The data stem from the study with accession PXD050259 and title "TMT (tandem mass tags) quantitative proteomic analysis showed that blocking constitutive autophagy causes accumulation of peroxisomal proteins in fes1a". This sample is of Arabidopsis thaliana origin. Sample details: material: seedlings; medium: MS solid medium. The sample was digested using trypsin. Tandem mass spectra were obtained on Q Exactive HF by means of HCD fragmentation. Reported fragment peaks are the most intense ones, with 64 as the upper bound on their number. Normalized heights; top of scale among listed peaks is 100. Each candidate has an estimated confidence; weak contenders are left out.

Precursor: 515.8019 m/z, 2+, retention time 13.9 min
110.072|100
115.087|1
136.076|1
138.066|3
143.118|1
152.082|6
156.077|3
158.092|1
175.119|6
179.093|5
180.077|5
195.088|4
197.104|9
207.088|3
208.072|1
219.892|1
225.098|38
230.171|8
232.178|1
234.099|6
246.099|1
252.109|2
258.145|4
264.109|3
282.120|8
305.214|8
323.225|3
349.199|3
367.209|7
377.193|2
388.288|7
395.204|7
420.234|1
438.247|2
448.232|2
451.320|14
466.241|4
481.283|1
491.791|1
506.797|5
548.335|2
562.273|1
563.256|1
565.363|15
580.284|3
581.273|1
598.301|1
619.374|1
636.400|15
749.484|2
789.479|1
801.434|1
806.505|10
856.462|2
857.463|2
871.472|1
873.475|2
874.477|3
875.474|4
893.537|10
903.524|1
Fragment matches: 451.320 y1+ +K[TMTpro], 565.363 y2+ +N, 636.400 y3+ +A, 749.484 y4+ +L, 806.505 y5+ +G, 893.537 y6+ +S, 225.098 b2+ +HS, 282.120 b3+ +G, 395.204 b4+ +L, 466.241 b5+ +A, 580.284 b6+ +N, 548.335 y2-NH3+, 619.374 y3-NH3+, 789.479 y5-NH3+, 207.088 b2-H2O+, 264.109 b3-H2O+, 377.193 b4-H2O+, 448.232 b5-H2O+, 562.273 b6-H2O+, 563.256 b6-NH3+, 197.104 a2+, 367.209 a4+, 438.247 a5+, 506.797 precursor-H2O++, 258.145 SGL internal, 110.072 imm(H), 305.214 tag ion
Ranked matches:
#1 HSGLANK[TMTpro]	confident, 99%
Calculated mass: 1029.5892 Da
Error: +0.1 ppm
Bond coverage: 6 of 6